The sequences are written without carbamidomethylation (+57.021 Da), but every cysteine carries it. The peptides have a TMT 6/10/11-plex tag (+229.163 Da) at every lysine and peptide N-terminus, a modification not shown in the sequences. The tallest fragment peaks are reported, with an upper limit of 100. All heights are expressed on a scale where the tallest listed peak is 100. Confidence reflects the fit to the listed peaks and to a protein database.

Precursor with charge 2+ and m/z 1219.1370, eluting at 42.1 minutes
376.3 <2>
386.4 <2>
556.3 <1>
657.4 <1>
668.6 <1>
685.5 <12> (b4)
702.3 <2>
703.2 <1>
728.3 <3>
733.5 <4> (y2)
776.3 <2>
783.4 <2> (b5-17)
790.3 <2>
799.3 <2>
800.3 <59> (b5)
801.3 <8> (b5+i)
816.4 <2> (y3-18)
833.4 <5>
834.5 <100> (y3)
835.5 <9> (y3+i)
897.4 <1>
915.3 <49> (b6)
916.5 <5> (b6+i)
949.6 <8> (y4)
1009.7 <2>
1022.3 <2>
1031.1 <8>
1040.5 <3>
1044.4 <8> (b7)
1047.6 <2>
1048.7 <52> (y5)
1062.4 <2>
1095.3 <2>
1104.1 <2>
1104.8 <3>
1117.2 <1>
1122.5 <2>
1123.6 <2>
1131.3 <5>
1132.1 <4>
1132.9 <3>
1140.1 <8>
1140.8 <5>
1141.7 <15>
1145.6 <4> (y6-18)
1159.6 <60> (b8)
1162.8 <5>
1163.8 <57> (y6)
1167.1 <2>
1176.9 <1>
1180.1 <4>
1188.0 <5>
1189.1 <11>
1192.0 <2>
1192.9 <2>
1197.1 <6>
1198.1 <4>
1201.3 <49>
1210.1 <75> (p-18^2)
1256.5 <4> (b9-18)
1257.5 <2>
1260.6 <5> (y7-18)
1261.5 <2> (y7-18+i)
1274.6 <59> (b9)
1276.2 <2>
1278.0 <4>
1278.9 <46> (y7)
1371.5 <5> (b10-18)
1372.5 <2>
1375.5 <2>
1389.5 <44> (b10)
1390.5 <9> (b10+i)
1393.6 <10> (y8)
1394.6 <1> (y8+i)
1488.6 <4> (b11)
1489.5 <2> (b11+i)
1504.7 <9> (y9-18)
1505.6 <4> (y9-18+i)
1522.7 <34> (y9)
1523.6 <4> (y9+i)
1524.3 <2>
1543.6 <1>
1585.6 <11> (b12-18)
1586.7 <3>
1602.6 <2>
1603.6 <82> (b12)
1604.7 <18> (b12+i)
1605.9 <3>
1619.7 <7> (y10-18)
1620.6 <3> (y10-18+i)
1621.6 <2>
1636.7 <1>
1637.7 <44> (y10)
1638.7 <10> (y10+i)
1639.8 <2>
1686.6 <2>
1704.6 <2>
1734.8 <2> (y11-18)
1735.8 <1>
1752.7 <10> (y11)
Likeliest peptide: RVAEDDEDDDVDTKK
Probability correct: 0.99
Other possibilities: none
Modifications: only the fixed ones | Molecular formula: C93[13C]12H172N23[15N]3O39 | Precursor error: +0.2 ppm | Intensity explained: 81% | Residues the ladder does not order: R1-E4

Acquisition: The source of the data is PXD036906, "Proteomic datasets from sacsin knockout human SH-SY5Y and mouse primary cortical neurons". Taxonomy: Mus musculus. The protease used was trypsin. Method used for fragmentation: CID. Expect fragment mass errors of up to 0.5 m/z.